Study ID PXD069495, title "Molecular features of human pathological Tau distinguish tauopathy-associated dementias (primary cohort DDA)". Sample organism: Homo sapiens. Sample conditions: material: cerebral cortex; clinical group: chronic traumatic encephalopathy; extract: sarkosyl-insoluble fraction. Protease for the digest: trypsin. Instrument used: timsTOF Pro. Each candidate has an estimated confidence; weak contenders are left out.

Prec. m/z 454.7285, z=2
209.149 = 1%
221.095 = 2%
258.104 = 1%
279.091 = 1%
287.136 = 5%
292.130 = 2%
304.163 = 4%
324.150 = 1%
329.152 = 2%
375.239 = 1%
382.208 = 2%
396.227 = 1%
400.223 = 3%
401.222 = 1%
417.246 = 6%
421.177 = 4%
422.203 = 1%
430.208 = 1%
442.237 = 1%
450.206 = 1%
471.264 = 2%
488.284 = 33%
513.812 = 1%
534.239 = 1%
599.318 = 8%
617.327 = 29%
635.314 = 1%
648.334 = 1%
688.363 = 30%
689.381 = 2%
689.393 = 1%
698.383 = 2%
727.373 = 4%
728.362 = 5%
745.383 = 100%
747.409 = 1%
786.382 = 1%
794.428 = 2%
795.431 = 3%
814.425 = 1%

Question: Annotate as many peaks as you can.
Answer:
- 745.383: y7
- 488.284: y4
- 688.363: y6
- 617.327: y5
- 599.318: y5-H2O
- 417.246: y3
- 287.136: y2-NH3
- 728.362: y7-NH3
- 421.177: b4
- 304.163: y2
- 727.373: y7-H2O
- 400.223: y3-NH3
- 221.095: b2
- 292.130: b3
- 471.264: y4-NH3

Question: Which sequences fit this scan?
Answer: YGAEALER
Probability: 99%

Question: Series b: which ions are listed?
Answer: b2, b3 and b4.

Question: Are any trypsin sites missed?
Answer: None.

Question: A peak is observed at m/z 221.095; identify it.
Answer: Peak m/z 221.095 -> b2: the first 2 residues (YG), charge 1+.